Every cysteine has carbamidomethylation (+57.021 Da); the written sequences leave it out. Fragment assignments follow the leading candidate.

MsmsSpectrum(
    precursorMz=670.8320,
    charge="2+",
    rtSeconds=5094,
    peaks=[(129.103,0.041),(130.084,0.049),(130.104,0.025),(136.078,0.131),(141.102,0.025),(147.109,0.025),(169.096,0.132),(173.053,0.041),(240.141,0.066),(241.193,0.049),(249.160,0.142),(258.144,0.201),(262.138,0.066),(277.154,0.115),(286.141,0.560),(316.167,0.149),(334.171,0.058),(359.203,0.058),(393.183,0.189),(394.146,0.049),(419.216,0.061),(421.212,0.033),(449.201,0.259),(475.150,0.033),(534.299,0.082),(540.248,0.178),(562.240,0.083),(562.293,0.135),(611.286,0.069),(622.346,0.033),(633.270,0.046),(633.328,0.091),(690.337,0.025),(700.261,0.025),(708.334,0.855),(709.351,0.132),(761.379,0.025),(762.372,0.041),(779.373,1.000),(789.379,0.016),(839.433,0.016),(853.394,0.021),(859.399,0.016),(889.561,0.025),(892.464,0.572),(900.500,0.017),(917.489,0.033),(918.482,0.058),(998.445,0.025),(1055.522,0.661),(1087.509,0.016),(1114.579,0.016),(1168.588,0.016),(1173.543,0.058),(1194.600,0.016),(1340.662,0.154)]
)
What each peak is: 262.14: y2, 393.18: y3, 540.25: y4, 611.29: y5, 708.33: y6, 779.37: y7, 892.46: y8, 1055.52: y9, 1168.59: y10, 173.05: b2, 286.14: b3, 449.20: b4, 562.29: b5, 633.33: b6, 129.10: y1-H2O, 690.34: y6-H2O, 761.38: y7-H2O, 258.14: a3, 1340.66: parent, 141.10: internal AP-CO, 169.10: internal AP, 249.16: internal LY-CO, 277.15: internal LY, 316.17: internal PAF, 394.15: internal FMD, 136.08: immonium Y
Leading candidate: DGLYIAPAFMDK
Probability: 99%
Runners-up: -
Modified residues: none
Monoisotopic mass: 1339.6482 Da
Matched intensity: 83%
Neutral mass: 1339.649 Da
Stretches of unproven order: D1-G2, D11-K12

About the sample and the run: Recorded for this sample: organism: Physcomitrella patens. Proteins were digested with trypsin. What were the spectra measured on? TripleTOF 5600.